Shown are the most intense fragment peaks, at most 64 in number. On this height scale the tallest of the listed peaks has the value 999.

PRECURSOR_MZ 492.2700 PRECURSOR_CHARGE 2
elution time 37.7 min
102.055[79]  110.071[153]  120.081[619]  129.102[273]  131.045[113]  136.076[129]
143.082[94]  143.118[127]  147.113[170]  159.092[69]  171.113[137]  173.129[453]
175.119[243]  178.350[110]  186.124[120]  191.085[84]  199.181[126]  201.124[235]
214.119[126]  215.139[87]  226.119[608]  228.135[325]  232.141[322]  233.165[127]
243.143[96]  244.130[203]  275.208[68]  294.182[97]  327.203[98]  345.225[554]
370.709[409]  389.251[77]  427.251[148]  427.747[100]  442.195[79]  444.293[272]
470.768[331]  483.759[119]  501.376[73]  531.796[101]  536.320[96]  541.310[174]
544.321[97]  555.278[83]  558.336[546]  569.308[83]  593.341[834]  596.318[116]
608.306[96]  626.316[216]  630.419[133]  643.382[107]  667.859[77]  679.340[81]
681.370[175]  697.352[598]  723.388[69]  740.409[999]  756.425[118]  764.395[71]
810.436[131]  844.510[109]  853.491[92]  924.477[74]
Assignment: (+43.01)-SLFGFNKK
Certainty: probable
Modified residues: carbamylation on the N-terminus | Theoretical neutral mass: 982.5236 Da | Precursor error: +1.9 ppm | Matched intensity: 38% | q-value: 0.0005 | Neutral mass: 982.525 Da
Assignments: 120.081: Imm-F, 129.102: y1-H2O, 131.045: b1, 147.113: y1, 226.119: b2-H2O, 244.130: b2, 275.208: y2, 370.709: y6++, 389.251: y3, 427.251: y7++, 483.759: p-NH3++, 536.320: y4, 593.341: y5, 723.388: y6-NH3, 740.409: y6, 853.491: y7

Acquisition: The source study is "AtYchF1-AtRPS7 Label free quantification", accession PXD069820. Sample from Arabidopsis thaliana. Conditions of this sample: material: whole seedlings; time: 11 days old. Digestion was done with trypsin. The instrument was Orbitrap Fusion Lumos, and the fragmentation method was HCD.